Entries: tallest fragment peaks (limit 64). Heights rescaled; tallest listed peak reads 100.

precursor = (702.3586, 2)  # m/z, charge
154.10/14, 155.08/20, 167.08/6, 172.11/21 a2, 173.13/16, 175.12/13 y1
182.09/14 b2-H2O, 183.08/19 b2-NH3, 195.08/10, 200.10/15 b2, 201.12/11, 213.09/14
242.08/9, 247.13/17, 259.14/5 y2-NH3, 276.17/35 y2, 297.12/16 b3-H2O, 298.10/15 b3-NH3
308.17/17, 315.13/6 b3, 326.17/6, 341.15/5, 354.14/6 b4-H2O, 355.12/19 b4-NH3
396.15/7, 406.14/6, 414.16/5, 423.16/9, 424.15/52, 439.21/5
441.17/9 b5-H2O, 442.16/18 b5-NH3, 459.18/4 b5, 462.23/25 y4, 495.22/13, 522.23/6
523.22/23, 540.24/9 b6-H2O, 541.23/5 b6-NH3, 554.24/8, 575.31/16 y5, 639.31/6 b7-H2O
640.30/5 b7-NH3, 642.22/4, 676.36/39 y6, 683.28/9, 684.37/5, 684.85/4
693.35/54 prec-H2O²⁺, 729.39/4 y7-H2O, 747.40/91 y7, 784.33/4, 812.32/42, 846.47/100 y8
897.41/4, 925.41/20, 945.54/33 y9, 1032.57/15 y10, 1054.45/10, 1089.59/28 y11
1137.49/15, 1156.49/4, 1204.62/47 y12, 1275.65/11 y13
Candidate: QADGSVVATLGETR
Confidence in the match: secure
PTMs: none; Chemical formula: C57H98N18O23; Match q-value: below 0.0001; Measured neutral mass: 1402.703 Da; Residues the ladder does not order: G11-E12
Apparently also in the isolation window: VAHMDEEIETVE, charge 2, m/z 701.31; its peaks: 247.13 -> y2 | 308.17 -> b3 | 439.21 -> b4 | 554.24 -> b5 | 683.28 -> b6 | 812.32 -> b7 | 925.41 -> b8 | 1054.45 -> b9

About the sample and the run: The study covers Alteromonas macleodii and Ruegeria pomeroyi DSS-3. Protein extracts, tryptic digest; trap and C18 Reprosil-Gold nanoLC column, 190 min formic acid/acetonitrile gradient; Orbitrap Fusion, orbitrap MS1 at 240000 resolution, data-dependent ion-trap MS/MS, label-free. Sample details: strain: DSS-3; material: cells; medium: acetate. Protease for the digest: trypsin. The experiment used Orbitrap Fusion as its mass spectrometer.